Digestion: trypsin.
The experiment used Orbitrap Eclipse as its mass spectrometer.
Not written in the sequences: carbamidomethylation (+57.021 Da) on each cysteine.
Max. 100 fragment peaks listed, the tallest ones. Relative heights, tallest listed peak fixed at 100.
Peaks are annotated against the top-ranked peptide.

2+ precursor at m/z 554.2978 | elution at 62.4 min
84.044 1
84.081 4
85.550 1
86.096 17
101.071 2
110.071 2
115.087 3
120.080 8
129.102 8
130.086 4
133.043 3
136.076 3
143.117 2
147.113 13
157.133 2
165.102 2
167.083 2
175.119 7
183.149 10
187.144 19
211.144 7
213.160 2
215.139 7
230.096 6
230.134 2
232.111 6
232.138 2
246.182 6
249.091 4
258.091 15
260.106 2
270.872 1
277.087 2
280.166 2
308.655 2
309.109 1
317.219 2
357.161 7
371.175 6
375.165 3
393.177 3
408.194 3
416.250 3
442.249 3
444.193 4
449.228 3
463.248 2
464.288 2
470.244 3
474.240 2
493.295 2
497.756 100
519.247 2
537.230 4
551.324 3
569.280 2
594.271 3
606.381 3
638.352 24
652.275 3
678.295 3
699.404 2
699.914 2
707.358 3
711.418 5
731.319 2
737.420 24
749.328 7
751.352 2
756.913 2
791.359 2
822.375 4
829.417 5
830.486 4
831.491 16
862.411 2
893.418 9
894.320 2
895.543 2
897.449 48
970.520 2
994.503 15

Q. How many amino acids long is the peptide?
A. 10 residues in total.

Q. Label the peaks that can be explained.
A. y(1)+ 147.113; y(2)+ 246.182; y(3)+ 317.219; y(4)+ 464.288; y(5)+ 551.324; y(6)+ 638.352; y(7)+ 737.420; y(8)+ 897.449; y(8)++ 449.228; y(9)+ 994.503; y(9)++ 497.756; b(2)+ 211.144; b(3)+ 371.175; b(4)+ 470.244; b(8)+ 862.411; y(1)-H2O+ 129.102; y(1)-NH3+ 130.086; a(2)+ 183.149; a(4)+ 442.249; PC-CO internal 230.096; CV-CO internal 232.111; PC internal 258.091; CV internal 260.106; PCV internal 357.161; SSFA internal 393.177; PCVS internal 444.193; PCVSSF internal 678.295; immonium K-NH3 84.081; immonium L/I 86.096; immonium F 120.080; immonium C(cam) 133.043

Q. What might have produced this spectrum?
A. LPCVSSFAVK, 0.99